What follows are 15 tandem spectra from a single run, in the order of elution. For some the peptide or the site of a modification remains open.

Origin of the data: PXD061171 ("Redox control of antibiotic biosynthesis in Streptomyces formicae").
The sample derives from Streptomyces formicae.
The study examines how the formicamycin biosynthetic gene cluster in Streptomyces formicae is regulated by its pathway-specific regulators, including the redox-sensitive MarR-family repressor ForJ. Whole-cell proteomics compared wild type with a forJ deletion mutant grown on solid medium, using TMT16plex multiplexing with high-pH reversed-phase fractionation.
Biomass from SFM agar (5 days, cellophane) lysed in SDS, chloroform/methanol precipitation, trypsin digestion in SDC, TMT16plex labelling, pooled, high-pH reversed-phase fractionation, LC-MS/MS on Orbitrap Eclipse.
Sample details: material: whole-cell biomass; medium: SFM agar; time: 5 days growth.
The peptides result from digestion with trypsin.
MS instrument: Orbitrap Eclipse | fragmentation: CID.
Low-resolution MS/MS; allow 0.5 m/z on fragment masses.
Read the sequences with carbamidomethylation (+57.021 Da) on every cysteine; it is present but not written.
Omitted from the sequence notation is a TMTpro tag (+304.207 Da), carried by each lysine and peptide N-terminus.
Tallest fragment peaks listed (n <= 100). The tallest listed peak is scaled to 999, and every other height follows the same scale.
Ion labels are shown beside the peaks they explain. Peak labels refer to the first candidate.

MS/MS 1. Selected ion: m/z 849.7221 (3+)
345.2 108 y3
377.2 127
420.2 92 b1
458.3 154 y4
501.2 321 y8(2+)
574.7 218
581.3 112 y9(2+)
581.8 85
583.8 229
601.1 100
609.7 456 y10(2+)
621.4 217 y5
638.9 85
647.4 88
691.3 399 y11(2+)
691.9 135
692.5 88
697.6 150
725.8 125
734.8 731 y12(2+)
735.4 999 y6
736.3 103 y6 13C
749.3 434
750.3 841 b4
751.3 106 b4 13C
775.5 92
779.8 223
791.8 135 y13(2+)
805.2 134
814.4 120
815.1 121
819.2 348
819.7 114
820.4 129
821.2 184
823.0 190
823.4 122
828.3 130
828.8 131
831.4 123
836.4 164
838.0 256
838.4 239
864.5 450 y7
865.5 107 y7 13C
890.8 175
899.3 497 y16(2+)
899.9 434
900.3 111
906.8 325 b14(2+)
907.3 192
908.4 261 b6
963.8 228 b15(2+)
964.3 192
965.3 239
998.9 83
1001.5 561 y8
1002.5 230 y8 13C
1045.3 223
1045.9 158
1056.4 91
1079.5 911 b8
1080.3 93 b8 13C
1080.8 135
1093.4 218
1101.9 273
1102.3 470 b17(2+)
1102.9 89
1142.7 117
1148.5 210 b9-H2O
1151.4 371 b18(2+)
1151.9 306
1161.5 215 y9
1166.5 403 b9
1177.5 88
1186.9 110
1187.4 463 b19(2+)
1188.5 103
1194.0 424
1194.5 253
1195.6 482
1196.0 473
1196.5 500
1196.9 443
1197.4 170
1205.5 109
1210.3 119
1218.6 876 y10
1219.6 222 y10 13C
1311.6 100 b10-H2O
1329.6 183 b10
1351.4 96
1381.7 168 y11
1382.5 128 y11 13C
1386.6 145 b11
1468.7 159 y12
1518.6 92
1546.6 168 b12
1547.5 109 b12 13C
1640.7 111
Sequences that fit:
1) N[Deamidated]NTDSAGNSYGCHENYLVAR (confidence 75%)
2) NNTDSAGN[Deamidated]SYGCHENYLVAR (confidence 15%)
3) NN[Deamidated]TDSAGNSYGCHENYLVAR (confidence 5%)

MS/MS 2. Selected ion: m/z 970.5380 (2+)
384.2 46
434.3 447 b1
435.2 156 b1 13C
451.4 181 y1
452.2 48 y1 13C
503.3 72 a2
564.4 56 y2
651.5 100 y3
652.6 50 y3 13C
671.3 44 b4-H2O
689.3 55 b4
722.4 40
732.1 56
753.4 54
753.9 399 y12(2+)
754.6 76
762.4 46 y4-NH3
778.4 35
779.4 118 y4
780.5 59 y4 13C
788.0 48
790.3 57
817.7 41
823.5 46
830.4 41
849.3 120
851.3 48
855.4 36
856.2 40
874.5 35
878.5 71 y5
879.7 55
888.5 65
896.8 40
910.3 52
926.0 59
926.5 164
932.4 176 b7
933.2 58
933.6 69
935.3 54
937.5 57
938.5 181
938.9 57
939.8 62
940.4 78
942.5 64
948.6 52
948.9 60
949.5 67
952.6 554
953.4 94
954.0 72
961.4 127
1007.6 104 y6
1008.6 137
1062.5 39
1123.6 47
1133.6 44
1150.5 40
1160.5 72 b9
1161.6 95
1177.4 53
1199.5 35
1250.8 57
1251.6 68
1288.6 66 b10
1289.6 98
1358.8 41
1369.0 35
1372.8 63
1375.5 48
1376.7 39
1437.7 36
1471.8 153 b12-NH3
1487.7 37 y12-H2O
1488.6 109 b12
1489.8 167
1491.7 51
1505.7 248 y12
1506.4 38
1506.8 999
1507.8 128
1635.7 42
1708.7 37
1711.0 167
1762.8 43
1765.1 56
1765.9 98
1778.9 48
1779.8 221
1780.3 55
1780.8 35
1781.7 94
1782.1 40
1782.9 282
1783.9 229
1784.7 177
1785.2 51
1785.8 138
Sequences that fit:
1) EPGTGADEVQSIK selected as M+1 (confidence 80%)
2) EPGTGADEVQ[Deamidated]SIK (confidence 20%)

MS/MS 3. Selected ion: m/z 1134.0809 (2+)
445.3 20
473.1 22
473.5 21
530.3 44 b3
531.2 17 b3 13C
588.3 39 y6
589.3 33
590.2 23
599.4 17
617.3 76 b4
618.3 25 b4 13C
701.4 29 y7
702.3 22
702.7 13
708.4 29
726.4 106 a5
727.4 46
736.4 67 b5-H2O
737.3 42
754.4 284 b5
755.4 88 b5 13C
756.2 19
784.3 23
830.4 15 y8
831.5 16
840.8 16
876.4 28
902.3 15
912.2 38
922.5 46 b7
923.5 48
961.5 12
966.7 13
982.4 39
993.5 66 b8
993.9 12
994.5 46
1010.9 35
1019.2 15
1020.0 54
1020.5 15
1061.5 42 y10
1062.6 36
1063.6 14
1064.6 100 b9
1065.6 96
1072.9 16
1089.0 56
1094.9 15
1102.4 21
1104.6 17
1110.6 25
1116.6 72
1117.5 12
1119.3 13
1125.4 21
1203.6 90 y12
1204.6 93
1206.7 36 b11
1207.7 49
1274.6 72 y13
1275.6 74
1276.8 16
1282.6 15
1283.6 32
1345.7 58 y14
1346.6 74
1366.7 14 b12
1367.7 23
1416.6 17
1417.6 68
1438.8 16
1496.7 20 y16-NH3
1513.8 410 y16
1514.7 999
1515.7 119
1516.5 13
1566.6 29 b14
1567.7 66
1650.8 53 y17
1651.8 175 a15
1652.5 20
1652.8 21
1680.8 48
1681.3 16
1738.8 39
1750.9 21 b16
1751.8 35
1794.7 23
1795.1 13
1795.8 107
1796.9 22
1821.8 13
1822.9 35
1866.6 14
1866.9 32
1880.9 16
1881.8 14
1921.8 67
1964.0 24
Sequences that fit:
1) PAGSHPAAAAACAELAAVDGR (confidence 99%)
PTMs: only the fixed ones
Molecular formula: C89[13C]7H156N28[15N]2O31S

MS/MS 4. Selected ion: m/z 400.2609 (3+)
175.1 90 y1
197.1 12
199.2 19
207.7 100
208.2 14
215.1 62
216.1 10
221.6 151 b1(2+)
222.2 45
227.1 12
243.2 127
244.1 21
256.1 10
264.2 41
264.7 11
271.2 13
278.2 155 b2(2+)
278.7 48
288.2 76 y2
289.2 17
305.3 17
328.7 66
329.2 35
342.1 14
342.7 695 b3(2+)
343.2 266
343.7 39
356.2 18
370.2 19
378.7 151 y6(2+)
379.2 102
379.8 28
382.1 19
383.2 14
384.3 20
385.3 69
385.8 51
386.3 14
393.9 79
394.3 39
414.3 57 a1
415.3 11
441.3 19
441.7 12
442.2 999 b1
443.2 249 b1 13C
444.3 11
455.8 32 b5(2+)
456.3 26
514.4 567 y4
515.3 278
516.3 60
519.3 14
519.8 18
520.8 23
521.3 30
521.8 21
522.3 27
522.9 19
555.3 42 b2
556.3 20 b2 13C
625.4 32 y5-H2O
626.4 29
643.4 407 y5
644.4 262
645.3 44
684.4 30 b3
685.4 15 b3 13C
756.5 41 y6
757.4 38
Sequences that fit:
1) HIEIIIR selected as M+1 (confidence 95%)
PTMs: only the fixed ones
Molecular formula: C49[13C]7H97N13[15N]2O13

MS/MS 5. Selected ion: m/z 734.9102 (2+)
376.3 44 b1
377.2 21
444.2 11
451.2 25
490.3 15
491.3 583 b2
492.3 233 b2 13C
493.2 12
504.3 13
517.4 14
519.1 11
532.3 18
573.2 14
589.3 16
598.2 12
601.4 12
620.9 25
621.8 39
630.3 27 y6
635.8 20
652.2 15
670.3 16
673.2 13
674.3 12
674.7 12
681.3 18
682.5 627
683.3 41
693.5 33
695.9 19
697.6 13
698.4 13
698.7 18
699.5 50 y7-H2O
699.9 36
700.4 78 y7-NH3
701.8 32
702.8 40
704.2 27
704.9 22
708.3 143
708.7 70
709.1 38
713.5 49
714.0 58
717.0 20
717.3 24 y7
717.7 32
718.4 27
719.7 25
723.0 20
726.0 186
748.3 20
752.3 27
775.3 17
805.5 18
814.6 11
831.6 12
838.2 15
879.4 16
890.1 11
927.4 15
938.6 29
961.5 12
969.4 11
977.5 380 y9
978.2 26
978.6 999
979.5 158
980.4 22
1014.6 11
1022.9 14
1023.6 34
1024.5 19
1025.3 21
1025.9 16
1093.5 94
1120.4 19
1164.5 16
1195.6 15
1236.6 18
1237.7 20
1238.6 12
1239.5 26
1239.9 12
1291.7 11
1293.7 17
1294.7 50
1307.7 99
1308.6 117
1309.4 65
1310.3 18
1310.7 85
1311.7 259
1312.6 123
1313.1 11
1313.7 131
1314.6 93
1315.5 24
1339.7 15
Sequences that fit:
1) ADPYSVSIGVR selected as M+1 (confidence 95%)
PTMs: only the fixed ones
Molecular formula: C59[13C]7H107N15[15N]2O20

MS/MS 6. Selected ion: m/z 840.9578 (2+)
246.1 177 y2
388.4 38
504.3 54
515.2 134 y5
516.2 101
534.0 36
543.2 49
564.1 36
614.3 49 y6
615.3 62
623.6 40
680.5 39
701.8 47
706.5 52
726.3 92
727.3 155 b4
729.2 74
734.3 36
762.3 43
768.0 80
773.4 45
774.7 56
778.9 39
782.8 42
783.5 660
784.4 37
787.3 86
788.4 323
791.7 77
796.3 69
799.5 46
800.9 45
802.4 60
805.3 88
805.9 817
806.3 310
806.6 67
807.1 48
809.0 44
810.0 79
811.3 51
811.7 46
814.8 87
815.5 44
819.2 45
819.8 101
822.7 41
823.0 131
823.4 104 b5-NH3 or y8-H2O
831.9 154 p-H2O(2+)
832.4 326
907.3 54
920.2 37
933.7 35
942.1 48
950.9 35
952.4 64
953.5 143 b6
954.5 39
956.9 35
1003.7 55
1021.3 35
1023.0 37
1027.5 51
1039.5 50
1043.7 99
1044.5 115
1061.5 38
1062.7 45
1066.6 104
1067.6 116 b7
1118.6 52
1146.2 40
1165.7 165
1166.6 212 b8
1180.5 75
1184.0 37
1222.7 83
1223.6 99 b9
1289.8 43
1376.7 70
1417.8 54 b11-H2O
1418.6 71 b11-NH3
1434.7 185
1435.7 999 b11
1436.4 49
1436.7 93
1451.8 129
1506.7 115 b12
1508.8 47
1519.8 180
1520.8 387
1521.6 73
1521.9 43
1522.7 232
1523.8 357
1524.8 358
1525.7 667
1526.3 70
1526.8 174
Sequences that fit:
1) SGN[Deamidated]YLLNVGPDAR (confidence 20%)
2) SGNYLLNVGPDAR selected as M+1 (confidence 10%)

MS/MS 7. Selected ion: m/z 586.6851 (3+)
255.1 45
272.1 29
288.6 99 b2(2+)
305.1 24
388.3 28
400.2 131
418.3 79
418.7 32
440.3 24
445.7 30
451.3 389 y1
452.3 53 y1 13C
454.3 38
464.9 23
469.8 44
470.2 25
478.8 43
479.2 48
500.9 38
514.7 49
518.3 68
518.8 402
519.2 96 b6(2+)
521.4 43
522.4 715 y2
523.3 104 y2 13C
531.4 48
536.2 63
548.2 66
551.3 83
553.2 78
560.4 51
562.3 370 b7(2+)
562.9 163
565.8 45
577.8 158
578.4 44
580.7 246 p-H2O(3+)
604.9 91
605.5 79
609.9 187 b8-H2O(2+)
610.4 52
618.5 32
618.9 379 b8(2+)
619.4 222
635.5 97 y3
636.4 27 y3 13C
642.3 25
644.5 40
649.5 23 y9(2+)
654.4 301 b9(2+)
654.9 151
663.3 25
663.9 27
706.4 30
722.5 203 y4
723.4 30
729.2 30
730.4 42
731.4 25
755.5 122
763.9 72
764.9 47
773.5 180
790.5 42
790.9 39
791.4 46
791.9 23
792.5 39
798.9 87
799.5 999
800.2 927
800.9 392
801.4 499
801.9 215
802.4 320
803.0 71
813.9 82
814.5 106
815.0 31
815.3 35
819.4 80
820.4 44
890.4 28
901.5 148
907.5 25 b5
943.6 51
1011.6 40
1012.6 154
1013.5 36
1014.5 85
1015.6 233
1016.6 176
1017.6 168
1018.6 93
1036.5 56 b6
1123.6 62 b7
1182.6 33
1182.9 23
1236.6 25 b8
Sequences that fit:
1) RDFLAESIAK (confidence 99%)
PTMs: only the fixed ones
Molecular formula: C67[13C]14H134N16[15N]4O22

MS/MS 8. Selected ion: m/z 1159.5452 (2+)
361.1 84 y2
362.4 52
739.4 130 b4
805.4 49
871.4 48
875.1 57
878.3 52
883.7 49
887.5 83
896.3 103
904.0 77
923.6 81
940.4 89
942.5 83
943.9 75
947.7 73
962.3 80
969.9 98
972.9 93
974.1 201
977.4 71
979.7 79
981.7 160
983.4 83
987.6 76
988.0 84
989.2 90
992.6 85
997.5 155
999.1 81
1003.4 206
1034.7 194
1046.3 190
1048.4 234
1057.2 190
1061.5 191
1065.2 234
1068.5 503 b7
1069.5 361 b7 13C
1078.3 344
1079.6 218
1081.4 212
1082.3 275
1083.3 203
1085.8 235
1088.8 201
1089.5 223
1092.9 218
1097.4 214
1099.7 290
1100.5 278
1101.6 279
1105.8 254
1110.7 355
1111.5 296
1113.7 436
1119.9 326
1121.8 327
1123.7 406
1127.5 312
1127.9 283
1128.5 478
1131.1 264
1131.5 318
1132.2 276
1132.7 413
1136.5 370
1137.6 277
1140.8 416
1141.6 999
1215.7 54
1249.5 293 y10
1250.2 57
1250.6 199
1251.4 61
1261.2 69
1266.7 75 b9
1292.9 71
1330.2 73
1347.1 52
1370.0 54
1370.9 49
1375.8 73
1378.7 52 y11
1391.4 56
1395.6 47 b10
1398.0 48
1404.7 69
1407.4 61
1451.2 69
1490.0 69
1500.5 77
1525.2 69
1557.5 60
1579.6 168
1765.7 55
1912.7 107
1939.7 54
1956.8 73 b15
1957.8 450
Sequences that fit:
1) TFGESLEPTEETESDWR selected as M+1 (confidence 55%)

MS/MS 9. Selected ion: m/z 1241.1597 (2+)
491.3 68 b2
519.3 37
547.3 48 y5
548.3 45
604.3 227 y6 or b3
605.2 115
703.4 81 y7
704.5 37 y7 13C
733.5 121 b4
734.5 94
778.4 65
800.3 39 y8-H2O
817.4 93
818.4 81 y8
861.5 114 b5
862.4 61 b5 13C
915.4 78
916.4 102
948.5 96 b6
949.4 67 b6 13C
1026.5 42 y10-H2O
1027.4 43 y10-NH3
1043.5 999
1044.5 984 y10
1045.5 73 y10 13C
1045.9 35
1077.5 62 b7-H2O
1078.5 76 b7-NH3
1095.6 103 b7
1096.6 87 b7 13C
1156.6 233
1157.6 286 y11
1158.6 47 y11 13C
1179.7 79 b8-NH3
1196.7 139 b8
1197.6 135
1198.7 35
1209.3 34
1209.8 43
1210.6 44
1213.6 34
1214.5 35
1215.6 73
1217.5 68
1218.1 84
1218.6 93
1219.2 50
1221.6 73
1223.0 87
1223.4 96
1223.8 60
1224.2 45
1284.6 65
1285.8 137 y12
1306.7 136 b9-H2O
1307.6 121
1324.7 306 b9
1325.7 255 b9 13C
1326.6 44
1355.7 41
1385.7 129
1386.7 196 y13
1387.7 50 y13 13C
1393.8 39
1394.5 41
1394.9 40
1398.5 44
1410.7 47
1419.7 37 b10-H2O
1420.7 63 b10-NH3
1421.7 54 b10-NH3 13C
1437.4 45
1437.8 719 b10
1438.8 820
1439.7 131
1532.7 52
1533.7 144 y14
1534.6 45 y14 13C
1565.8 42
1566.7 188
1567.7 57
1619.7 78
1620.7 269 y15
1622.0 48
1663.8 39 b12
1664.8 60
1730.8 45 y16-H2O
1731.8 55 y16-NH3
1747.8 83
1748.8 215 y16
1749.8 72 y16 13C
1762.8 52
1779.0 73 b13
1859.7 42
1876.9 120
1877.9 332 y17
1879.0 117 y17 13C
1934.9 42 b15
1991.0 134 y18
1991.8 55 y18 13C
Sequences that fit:
1) SVLEQSFTQLPEN[Deamidated]VGPFAGR (confidence 85%)
PTMs: deamidation on N13
Molecular formula: C105[13C]7H174N26[15N]2O35

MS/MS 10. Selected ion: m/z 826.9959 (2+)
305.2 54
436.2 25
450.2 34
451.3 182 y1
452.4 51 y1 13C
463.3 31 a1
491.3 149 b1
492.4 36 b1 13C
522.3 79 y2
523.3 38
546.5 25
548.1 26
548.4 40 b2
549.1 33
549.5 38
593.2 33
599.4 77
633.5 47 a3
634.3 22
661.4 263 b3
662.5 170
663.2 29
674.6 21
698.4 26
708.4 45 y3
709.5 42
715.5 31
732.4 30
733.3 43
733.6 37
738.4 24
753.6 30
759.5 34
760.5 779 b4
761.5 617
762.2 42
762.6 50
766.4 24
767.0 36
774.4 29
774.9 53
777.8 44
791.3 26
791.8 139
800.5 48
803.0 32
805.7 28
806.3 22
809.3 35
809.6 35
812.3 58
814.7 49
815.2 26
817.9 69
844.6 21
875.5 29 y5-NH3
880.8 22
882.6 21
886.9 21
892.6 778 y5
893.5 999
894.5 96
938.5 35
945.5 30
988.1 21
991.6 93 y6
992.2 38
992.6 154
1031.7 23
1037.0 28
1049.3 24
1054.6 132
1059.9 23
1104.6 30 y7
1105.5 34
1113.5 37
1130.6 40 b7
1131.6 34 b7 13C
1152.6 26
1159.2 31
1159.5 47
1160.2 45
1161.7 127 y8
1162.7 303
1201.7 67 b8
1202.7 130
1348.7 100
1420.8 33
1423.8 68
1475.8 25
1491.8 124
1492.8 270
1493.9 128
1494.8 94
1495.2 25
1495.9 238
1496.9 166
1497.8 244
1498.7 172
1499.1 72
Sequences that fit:
1) WGLVPSWAK selected as M+1 (confidence 99%)
PTMs: only the fixed ones
Molecular formula: C68[13C]14H124N14[15N]4O17

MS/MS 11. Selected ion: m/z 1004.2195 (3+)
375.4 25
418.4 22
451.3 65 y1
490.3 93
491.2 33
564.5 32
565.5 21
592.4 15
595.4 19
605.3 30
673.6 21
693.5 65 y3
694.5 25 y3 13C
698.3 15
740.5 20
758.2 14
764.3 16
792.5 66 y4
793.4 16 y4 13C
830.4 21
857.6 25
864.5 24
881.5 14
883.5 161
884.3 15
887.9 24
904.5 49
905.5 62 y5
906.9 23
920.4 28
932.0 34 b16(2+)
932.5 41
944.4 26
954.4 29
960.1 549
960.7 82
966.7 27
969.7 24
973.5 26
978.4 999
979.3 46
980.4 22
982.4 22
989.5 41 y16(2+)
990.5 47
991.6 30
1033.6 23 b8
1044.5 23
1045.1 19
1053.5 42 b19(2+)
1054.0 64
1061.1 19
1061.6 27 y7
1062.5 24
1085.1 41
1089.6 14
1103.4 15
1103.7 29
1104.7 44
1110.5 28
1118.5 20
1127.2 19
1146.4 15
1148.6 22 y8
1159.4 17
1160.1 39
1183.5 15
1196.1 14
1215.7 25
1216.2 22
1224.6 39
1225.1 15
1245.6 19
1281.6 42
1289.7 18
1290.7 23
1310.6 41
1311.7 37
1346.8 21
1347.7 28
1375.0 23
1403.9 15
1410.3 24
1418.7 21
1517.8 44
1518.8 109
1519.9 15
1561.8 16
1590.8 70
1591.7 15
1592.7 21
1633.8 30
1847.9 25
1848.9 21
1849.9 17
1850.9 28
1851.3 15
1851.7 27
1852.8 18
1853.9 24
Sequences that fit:
1) SAEN[Deamidated]GAVVSLIADDNTSGVIVELK (confidence 85%)
PTMs: deamidation on N4
Molecular formula: C118[13C]14H222N28[15N]4O46

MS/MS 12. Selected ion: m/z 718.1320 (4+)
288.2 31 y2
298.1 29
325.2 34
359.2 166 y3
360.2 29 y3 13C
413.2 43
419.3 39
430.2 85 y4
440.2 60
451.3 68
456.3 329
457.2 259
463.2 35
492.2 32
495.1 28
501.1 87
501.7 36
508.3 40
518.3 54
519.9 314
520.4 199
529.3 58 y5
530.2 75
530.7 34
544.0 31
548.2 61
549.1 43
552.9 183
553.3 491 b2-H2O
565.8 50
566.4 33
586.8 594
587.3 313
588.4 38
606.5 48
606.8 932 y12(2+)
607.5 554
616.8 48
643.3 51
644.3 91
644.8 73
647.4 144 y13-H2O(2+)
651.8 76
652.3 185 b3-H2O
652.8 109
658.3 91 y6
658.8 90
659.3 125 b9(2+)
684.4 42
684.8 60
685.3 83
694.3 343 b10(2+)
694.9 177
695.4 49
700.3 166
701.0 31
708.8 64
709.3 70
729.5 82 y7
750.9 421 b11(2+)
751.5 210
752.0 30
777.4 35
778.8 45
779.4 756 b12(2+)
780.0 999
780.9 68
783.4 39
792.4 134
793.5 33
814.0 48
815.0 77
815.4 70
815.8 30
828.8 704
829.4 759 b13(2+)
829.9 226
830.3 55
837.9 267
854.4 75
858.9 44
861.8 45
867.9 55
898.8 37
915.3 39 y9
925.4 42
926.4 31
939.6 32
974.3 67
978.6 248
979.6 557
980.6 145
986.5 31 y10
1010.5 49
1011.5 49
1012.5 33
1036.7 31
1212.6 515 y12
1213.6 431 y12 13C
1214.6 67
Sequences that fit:
1) HEVDVVFADALGVPEADAAEVAALR selected as M+1 (confidence 99%)
PTMs: only the fixed ones
Molecular formula: C121[13C]7H203N31[15N]2O41

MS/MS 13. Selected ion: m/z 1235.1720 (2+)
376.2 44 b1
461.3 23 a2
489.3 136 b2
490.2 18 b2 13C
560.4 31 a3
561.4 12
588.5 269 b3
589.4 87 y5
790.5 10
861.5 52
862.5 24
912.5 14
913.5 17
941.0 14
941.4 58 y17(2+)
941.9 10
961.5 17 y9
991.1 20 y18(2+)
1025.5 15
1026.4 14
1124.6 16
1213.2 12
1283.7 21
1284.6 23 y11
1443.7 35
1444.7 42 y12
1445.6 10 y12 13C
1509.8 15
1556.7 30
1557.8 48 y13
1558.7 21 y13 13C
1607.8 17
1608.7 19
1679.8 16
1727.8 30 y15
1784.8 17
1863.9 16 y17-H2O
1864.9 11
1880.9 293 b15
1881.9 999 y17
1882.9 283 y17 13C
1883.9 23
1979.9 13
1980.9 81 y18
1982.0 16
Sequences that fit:
1) ALVPGGILCCYVATTTQ[Deamidated]LAR (confidence 90%)
PTMs: deamidation on Q17
Molecular formula: C102[13C]7H182N26[15N]2O32S2

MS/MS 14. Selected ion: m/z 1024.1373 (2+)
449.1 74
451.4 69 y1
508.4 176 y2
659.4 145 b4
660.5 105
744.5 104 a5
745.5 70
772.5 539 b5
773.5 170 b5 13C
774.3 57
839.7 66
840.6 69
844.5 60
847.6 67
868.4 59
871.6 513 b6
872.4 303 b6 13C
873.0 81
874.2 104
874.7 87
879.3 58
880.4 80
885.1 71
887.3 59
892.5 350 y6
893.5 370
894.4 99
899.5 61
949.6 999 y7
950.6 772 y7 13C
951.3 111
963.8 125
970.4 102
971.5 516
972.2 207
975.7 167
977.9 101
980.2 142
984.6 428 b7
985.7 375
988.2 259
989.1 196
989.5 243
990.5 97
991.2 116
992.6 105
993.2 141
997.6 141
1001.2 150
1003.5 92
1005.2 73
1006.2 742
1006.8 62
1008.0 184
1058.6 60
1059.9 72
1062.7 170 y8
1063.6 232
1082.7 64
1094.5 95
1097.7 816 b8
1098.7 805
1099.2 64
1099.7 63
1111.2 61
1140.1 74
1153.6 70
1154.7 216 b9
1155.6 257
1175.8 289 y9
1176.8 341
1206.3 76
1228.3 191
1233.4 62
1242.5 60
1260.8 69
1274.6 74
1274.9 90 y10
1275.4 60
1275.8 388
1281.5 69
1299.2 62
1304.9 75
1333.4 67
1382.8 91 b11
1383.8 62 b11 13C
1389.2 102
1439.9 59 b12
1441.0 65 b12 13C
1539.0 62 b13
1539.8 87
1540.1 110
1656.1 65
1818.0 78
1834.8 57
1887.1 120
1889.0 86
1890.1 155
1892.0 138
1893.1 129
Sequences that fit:
1) SGPLIVLIGPMGVGK selected as M+1 (confidence 99%)
PTMs: only the fixed ones
Molecular formula: C82[13C]14H166N18[15N]4O23S

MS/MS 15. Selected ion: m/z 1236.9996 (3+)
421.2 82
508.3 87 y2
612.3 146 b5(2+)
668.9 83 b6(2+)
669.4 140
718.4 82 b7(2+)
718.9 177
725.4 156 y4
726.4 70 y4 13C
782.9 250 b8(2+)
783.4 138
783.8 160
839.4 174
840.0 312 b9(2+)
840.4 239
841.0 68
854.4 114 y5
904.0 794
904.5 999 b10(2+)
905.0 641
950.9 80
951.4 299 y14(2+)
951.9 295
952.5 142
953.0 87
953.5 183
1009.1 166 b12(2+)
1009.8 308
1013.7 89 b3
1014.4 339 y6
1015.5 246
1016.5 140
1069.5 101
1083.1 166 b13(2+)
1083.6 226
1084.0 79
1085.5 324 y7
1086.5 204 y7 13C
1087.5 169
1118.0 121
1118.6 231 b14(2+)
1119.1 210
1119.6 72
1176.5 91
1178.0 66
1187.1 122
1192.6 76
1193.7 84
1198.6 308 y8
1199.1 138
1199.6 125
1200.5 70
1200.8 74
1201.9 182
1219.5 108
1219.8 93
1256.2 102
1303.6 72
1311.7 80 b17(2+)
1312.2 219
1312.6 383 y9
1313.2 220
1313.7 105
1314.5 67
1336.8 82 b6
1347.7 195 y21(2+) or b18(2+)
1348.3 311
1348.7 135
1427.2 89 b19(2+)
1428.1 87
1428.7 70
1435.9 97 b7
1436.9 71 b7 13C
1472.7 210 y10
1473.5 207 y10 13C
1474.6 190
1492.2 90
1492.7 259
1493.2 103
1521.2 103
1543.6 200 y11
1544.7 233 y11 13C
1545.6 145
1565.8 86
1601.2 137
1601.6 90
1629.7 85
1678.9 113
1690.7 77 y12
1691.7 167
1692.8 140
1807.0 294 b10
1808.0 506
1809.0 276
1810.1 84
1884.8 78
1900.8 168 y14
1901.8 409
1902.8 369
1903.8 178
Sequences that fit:
1) EKFPLIVELEPLFACNLACEGCGK selected as M+2 (confidence 50%)
2) EKFPLIVELEPLFACN[Deamidated]LACEGCGK selected as M+1 (confidence 50%)